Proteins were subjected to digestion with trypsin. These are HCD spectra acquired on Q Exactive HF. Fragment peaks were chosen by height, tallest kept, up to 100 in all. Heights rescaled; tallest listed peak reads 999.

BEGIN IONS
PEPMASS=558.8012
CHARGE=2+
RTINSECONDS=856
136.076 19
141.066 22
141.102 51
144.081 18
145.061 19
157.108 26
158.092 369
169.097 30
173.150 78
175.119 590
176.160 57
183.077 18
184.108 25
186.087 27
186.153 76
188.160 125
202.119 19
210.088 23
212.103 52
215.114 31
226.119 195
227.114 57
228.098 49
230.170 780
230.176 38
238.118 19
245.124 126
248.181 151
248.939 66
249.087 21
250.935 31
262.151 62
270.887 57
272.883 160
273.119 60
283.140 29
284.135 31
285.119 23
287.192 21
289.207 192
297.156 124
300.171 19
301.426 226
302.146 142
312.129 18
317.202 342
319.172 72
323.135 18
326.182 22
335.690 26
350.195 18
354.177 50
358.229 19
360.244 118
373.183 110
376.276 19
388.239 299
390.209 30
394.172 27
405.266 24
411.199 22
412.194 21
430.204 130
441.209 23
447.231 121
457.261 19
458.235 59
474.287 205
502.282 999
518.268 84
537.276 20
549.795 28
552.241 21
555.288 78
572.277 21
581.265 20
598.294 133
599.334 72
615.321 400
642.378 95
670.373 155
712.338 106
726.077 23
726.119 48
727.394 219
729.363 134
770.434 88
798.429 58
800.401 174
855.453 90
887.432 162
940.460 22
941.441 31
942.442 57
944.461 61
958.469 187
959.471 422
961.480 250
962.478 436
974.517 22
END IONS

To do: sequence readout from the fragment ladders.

Precursor (2+) at m/z 558.8012: neutral mass 1115.588 Da.

Beginning at water plus a proton (19.018), read the y ions from the C-terminus:
y1 175.119: +156.101 = R
y2 262.151: +87.032 = S
y3 319.172: +57.021 = G
y4 390.209: +71.037 = A
y5 447.231: +57.022 = G
y6 518.268: +71.037 = A
y7 615.321: +97.053 = P
y8 729.363: +114.042 = N
y9 800.401: +71.038 = A
End of the y ladder to MH+: 316.19 = S with the terminal +229.16

b ladder as read from the N-terminus, with a proton (1.007) as the base:
b1 317.202: +316.195 = S with the terminal +229.16
b2 388.239: +71.037 = A
b3 502.282: +114.043 = N
b4 599.334: +97.052 = P
b5 670.373: +71.039 = A
b6 727.394: +57.021 = G
b7 798.429: +71.035 = A
b8 855.453: +57.024 = G
MH+ - H2O - last b ion: 243.13 = possibly R + S (order not shown)

The matched peptide reads (tmt)-SANPAGAGSR and has a calculated mass of 1115.589 Da.

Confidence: secure
Fragment assignments: internal-PA-CO (141.102), internal-GS (145.061), y1-H2O+ (157.108), y1-NH3+ (158.092), internal-PA (169.097), y1+ (175.119), internal-NP-CO (184.108), internal-AN (186.087), internal-NP (212.103), y5-H2O++ (215.114), internal-PAG (226.119), tag ion (230.170), y2-NH3+ (245.124), y2+ (262.151), internal-GAGS (273.119), internal-ANP (283.140), a1+ (289.207), internal-PAGA (297.156), y3-NH3+ (302.146), b1+ (317.202), y3+ (319.172), internal-ANPA (354.177), a2+ (360.244), y4-NH3+ (373.183), b2+ (388.239), y4+ (390.209), y5-NH3+ (430.204), internal-PAGAGS (441.209), y5+ (447.231), a3+ (474.287), b3+ (502.282), y6+ (518.268), precursor-H2O++ (549.795), y7-NH3+ (598.294), b4+ (599.334), y7+ (615.321), a5+ (642.378), b5+ (670.373), y8-NH3+ (712.338), b6+ (727.394), y8+ (729.363), a7+ (770.434), b7+ (798.429), y9+ (800.401), b8+ (855.453)